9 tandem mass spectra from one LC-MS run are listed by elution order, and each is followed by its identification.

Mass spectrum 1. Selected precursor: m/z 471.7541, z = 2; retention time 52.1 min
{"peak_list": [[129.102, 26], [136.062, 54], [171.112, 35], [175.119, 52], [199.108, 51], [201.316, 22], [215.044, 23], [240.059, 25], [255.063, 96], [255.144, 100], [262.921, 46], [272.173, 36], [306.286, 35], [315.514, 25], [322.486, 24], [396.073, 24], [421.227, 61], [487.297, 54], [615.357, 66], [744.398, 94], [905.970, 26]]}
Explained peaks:
y1 175.119
y4 487.297
y5 615.357
y6 744.398
y7^2 421.227
b2 199.108
a2 171.112
Best match: TPEQAIQR
Assignment confidence: 0.99
Other contenders: none in contention
Mods: none; Calculated monoisotopic mass: 941.4930 Da; Cleavage: one end was not made by the enzyme

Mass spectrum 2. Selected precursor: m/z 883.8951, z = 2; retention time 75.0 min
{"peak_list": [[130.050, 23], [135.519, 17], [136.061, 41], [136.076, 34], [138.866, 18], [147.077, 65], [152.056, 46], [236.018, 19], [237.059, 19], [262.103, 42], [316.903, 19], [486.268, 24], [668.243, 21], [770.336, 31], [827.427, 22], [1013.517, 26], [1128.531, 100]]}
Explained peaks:
y1 147.077
y2 262.103
b4 486.268
b10 1128.531
y1-17 130.050
imm(Y) 136.076
Best match: SIERVQNGEDVYDDQ
Assignment confidence: 0.90
Other contenders: none in contention
Mods: none; Calculated monoisotopic mass: 1765.7755 Da; Cleavage: one end was not made by the enzyme

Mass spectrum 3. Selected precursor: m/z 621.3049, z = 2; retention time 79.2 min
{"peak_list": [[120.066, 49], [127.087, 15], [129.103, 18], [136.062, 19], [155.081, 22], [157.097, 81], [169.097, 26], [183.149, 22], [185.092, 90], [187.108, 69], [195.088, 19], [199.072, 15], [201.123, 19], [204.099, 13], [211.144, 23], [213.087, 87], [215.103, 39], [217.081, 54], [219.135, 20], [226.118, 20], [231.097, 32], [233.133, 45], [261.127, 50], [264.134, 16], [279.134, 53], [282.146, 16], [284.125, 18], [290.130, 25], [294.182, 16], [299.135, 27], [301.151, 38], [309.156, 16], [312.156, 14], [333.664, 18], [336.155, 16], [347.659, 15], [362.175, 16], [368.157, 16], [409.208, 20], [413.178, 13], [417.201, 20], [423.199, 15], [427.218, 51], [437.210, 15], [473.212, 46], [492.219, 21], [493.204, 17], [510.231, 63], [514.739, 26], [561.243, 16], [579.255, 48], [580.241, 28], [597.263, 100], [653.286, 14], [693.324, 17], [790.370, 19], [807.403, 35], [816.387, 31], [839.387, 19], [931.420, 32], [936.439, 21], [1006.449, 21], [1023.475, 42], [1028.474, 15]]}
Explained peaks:
y1 120.066
y2 219.135
b2 185.092
b3 282.146
b5 510.231
b6 597.263
b8 807.403
b10 1023.475
y2-18 201.123
y4-18 417.201
b3-18 264.134
b5-18 492.219
b5-17 493.204
b6-18 579.255
b6-17 580.241
b8-17 790.370
b10-17 1006.449
a2 157.097
internal NSP 299.135
internal PPN 309.156
internal PNNS 413.178
internal PPNN 423.199
internal PITD 427.218
Best match: SPPNNSPITDVT
Assignment confidence: 0.99
Other contenders: none in contention
Mods: none; Calculated monoisotopic mass: 1240.5935 Da; Cleavage: one end was not made by the enzyme

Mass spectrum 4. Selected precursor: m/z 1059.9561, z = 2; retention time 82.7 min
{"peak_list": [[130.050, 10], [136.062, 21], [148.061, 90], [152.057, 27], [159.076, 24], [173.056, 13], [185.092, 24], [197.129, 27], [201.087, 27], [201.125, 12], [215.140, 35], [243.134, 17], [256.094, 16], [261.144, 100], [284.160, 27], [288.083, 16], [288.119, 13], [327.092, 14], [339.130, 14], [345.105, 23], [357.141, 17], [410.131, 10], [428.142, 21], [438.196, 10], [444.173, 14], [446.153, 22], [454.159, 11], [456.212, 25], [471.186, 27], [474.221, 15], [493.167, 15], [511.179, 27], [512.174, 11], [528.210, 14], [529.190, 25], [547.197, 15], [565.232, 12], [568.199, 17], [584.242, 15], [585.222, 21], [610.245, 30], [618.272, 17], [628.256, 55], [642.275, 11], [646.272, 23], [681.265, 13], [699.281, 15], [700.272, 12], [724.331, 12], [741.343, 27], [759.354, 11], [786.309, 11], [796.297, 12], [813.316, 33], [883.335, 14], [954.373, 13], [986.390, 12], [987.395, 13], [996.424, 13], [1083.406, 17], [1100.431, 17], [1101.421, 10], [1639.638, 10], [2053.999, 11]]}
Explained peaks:
y1 148.061
y2 261.144
b2 173.056
b4 345.105
b5 446.153
b6 547.197
b7 646.272
b8 759.354
y1-18 130.050
y2-18 243.134
y10-18 987.395
b4-18 327.092
b5-18 428.142
b6-18 529.190
b7-18 628.256
b8-18 741.343
a7 618.272
internal DGD 288.083
internal SAE 288.119
internal PSGND 471.186
internal PSGNDG 528.210
Best match: GDGDTTVIGGPSGNDGGNSAEIE
Assignment confidence: 0.90
Other contenders: none in contention
Mods: none; Calculated monoisotopic mass: 2117.8985 Da; Cleavage: one end was not made by the enzyme

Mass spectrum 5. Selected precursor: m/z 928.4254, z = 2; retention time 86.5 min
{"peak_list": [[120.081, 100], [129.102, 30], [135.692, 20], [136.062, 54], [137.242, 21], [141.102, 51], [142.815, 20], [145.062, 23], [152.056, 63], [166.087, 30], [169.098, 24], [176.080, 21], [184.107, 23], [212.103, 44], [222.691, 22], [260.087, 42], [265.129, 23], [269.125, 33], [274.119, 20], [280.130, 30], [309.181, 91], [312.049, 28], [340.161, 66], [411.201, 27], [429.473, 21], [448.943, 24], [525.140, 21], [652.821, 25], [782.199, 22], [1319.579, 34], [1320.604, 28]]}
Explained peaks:
y1 166.087
y2 280.130
b2 169.098
b4 340.161
b5 411.201
b14 1319.579
b3-18 265.129
a2 141.102
internal PNG 269.125
imm(F) 120.081
Best match: APNGASGGFKTDTDISGNF
Assignment confidence: 0.90
Other contenders: none in contention
Mods: none; Calculated monoisotopic mass: 1854.8384 Da; Cleavage: one end was not made by the enzyme

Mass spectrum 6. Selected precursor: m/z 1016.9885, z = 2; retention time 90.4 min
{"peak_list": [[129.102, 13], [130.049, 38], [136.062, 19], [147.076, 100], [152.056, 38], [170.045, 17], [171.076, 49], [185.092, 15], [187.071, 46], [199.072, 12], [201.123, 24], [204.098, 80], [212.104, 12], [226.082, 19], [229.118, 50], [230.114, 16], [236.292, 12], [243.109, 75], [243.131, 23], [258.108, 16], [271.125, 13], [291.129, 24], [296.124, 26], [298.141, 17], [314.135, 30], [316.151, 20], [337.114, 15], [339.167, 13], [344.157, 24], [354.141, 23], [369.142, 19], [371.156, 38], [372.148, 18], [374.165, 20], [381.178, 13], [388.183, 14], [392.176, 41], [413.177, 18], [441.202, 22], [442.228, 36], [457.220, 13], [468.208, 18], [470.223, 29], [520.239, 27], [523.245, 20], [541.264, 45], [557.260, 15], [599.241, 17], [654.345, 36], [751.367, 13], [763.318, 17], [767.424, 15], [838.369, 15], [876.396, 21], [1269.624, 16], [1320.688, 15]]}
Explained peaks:
y1 147.076
y2 204.098
y3 291.129
y4 392.176
y5 520.239
y7 763.318
y8 876.396
b2 229.118
b3 316.151
y1-17 130.049
y2-17 187.071
y4-18 374.165
b3-18 298.141
a2 201.123
internal PSE-18 296.124
internal PSE 314.135
internal NQT 344.157
internal ENQ-18 354.141
internal PSEG 371.156
internal ENQ 372.148
internal PSEGV 470.223
internal PSEGVA 541.264
Best match: VESTSPSEGVAIIENQTSGQ
Assignment confidence: 0.90
Other contenders: none in contention
Mods: none; Calculated monoisotopic mass: 2031.9597 Da; Cleavage: one end was not made by the enzyme

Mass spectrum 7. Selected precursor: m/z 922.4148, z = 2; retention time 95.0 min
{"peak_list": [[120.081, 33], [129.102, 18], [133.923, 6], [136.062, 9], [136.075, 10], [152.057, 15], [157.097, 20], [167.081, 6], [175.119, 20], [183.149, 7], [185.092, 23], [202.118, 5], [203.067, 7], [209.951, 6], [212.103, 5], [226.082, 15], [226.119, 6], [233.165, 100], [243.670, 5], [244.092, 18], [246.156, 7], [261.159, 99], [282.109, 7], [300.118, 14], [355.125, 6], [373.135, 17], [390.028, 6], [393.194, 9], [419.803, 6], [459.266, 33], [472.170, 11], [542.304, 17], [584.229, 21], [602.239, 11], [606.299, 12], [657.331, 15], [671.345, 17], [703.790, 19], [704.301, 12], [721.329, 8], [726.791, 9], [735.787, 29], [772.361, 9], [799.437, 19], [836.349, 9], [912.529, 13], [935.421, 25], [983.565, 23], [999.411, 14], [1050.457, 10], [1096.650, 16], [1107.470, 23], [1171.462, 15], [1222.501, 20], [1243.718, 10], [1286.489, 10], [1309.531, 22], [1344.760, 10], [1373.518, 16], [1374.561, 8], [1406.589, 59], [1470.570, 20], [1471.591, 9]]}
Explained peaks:
y1 175.119
y2 246.156
y3 393.194
y5 606.299
y6 721.329
y7 836.349
y8 999.411
y10 1171.462
y11 1286.489
y12 1373.518
y13 1470.570
y13^2 735.787
b2 261.159
y5-64 542.304
y6-64 657.331
y6-17 704.301
y8-64 935.421
y10-64 1107.470
y13-64^2 703.790
y13-18^2 726.791
a2 233.165
internal PS-28 157.097
internal PS-18 167.081
internal PS 185.092
internal SD 203.067
internal PSD-18 282.109
internal PSD 300.118
imm(F) 120.081
imm(Y) 136.075
Best match: IFLPSDGDYDDNVM(ox)AR
Assignment confidence: 0.99
Other contenders: none in contention
Mods: oxidation on M14; Calculated monoisotopic mass: 1842.8094 Da; Cleavage: one end was not made by the enzyme

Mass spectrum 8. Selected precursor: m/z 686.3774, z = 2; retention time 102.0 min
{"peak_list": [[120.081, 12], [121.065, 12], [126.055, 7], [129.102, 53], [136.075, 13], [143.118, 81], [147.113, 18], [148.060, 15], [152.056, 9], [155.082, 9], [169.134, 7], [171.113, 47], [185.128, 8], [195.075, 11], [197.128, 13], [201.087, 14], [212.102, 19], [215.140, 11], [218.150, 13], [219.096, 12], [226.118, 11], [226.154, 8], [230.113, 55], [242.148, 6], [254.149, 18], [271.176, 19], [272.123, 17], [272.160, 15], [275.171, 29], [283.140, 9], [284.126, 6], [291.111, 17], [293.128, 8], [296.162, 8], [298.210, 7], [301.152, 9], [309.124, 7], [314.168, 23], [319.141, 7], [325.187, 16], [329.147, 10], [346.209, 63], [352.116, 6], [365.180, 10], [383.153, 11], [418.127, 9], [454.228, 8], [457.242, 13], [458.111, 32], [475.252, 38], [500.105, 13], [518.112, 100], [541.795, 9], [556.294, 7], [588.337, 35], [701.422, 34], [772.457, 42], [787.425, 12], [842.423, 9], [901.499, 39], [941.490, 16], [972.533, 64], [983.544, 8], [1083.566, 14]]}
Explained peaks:
y1 147.113
y2 218.150
y3 275.171
y4 346.209
y5 475.252
y6 588.337
y7 701.422
y8 772.457
y9 901.499
y10 972.533
b2 171.113
b3 272.160
y1-18 129.102
y5-18 457.242
y11-17 1083.566
y11-18^2 541.795
b3-18 254.149
b5-17 454.228
a2 143.118
internal AL 185.128
internal LT-18 197.128
internal AE 201.087
internal TQ-18 212.102
internal LT 215.140
internal TQ 230.113
internal AEA 272.123
internal TQA-18 283.140
internal EAL-18 296.162
internal ALL 298.210
internal TQA 301.152
internal EAL 314.168
internal QAE 329.147
Best match: GLTQAEALLEAGAK
Assignment confidence: 0.99
Other contenders: none in contention
Mods: none; Calculated monoisotopic mass: 1370.7405 Da; Cleavage: one end was not made by the enzyme

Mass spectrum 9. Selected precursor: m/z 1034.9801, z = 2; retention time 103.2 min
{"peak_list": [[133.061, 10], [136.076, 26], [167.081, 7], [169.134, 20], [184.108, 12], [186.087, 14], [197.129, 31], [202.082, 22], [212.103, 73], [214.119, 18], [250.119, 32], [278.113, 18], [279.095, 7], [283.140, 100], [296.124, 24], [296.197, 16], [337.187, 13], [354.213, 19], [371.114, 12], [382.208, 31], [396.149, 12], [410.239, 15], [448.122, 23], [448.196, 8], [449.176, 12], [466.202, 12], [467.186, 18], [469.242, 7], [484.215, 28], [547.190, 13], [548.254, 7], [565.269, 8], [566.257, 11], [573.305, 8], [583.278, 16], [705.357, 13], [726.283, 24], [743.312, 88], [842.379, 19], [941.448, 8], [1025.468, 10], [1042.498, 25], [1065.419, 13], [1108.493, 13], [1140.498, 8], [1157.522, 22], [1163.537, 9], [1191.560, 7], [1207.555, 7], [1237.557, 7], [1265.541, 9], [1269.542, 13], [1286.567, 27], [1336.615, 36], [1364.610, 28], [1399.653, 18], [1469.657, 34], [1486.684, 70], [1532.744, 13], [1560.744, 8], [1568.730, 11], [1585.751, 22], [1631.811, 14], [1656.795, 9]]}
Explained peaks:
y1 133.061
y2 296.124
y6 705.357
y10 1157.522
y11 1286.567
y12 1399.653
y13 1486.684
y14 1585.751
y15 1656.795
b2 202.082
b5 484.215
b6 583.278
b10 1065.419
b12 1265.541
b13 1364.610
b15 1560.744
y2-18 278.113
y2-17 279.095
y10-17 1140.498
y11-17 1269.542
y13-17 1469.657
y14-17 1568.730
b4-17 396.149
b5-18 466.202
b5-17 467.186
b6-18 565.269
b6-17 566.257
a13 1336.615
a15 1532.744
internal PNA 283.140
internal VVP 296.197
internal PNAV 382.208
internal PVVN 410.239
internal PNAVS 469.242
internal PVVNY 573.305
imm(Y) 136.076
Best match: SNPNAVSLEDTVVPVVNYN with a calcium ion in place of two protons (+37.947 Da) (unlocalised)
Assignment confidence: 0.90
Other contenders: none in contention

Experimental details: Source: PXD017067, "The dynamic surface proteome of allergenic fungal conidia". The study profiles surface-exposed and secreted proteins of allergenic fungal conidia by trypsin shaving, comparing the Aspergillus fumigatus surface proteome across growth temperatures and germination stages, and extends the comparison to Alternaria alternata, Penicillium rubens and Cladosporium herbarum. The sample: strain: CEA10; material: resting conidia. The peptides come from proteins digested with trypsin. Acquisition instrument: Q Exactive.